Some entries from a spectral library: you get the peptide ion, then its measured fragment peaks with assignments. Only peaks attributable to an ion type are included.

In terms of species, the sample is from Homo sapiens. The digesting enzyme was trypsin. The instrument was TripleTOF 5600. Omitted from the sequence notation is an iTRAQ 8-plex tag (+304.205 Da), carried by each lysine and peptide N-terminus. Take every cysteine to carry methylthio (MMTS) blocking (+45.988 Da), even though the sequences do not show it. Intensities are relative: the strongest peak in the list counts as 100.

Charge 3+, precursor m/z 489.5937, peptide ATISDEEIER
175.117 / 82% <y1>;
305.209 / 51% <whole tag>;
376.246 / 66% <b1>;
459.280 / 100% <b2-H2O>;
477.293 / 71% <b2>;
546.295 / 20% <y4>;
657.322 / 22% <y5-H2O>;
675.322 / 43% <y5>;
790.367 / 11% <y6>;
877.385 / 66% <y7>
Match probability: 99%